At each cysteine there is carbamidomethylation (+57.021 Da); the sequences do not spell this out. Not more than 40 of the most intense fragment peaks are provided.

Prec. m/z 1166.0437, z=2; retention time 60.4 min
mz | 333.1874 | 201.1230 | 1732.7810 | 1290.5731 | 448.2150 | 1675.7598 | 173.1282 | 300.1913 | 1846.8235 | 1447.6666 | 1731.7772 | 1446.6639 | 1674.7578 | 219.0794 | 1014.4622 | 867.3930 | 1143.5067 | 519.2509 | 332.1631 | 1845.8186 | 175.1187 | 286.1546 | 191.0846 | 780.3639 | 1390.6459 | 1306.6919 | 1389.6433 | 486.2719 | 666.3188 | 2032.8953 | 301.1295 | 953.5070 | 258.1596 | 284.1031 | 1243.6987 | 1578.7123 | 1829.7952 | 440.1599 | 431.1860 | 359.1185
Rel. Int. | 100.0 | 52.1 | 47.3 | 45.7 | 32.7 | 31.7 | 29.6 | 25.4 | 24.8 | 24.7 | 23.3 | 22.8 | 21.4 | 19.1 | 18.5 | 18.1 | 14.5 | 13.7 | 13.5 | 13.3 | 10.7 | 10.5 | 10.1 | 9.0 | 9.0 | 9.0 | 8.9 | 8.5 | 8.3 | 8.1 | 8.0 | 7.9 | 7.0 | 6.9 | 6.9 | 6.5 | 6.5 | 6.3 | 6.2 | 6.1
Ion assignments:
| m/z | ion |
|---|---|
| 175.1187 | y1 +R |
| 333.1874 | y3 +GT |
| 448.2150 | y4 +N(+0.98) |
| 519.2509 | y5 +A |
| 666.3188 | y6 +F |
| 780.3639 | y7 +N |
| 867.3930 | y8 +S |
| 1014.4622 | y9 +F |
| 1143.5067 | y10 +E |
| 1290.5731 | y11 +F |
| 1389.6433 | y12 +V |
| 1446.6639 | y13 +G |
| 1674.7578 | y15 +PM |
| 1731.7772 | y16 +G |
| 1845.8186 | y17 +N |
| 201.1230 | b2 +TV |
| 300.1913 | b3 +V |
| 486.2719 | b4 +W |
| 431.1860 | y4-NH3 |
| 1447.6666 | b13-NH3 |
| 173.1282 | a2 |
| 258.1596 | int VW-CO |
| 286.1546 | int VW |
| 301.1295 | int WN |
| 1390.6459 | y12 isotope |
| 1675.7598 | y15 isotope |
| 1732.7810 | y16 isotope |
| 1846.8235 | y17 isotope |
Top candidate: TVVWNGPMGVFEFSNFAN(+0.98)GTR (99%)
Calculated mass: 2330.0790 Da
Matched intensity: 86%
Bond coverage: 17 of 20
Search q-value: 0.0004
Taxon: Acetivibrio thermocellus
Neutral mass: 2330.073 Da

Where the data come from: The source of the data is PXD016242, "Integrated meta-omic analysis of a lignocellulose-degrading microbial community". Experimental condition: organism: SEM1b microbial consortium (Ruminiclostridium thermocellum, Coprothermobacter proteolyticus, Methanothermobacter thermautotrophicus and others); material: cells from culture; medium: spruce cellulose medium; time: 13 h. Peptides were produced with trypsin as the protease. Acquisition details: instrument Q Exactive, fragmentation HCD.